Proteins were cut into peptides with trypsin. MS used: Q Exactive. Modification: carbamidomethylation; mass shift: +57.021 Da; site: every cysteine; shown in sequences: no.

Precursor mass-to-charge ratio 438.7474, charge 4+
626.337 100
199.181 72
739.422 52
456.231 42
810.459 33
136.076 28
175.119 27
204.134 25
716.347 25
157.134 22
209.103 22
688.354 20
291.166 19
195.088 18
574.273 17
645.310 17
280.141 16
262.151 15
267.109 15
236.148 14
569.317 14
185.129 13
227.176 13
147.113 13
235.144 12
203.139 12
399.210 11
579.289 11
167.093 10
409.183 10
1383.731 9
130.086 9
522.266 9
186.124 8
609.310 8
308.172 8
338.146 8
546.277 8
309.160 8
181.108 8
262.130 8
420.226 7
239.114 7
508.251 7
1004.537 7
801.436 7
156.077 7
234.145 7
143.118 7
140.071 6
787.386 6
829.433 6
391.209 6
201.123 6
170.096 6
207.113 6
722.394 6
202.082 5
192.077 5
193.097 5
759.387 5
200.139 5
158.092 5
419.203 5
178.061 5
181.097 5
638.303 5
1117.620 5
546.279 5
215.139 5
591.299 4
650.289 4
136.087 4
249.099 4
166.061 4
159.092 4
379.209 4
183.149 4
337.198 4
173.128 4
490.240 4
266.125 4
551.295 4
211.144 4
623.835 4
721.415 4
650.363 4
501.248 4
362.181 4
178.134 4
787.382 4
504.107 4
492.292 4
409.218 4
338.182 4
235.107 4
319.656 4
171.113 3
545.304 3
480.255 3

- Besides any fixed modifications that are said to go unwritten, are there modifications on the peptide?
  No modification to report.

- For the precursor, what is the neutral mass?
  The m/z less the proton mass (1.00728), all multiplied by 4, is 1750.960 Da.

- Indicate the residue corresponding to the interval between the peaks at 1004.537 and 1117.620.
  Spacing 113.083 -> leucine or isoleucine (L/I), residue mass 113.084.

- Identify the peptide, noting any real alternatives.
  - IIAAHELGHALGLGHSR (confidence 99%)

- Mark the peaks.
  y1-NH3 = 158.092; y1 = 175.119; a2 = 199.181; b2 = 227.176; y2 = 262.151; internal-GHA = 266.125; internal-AAH = 280.141; internal-LGH = 308.172; internal-AHE = 338.146; internal-LGHA = 379.209; y3 = 399.210; internal-AAHE = 409.183; y4 = 456.231; y5 = 569.317; y6-NH3 = 609.310; y12 2+ = 623.835; y6 = 626.337; y7-H2O = 721.415; y7-NH3 = 722.394; y7 = 739.422; y8 = 810.459; y10 = 1004.537; y11 = 1117.620; y13 = 1383.731

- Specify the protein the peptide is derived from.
  Matrix metalloproteinase-19 (MMP19, A0A9L0TG68), residues 273 to 289.

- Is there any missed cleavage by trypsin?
  No, none.

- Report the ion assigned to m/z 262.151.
  The peak at m/z 262.151 is the ion y2, which here means the last 2 residues (SR), charge 1+.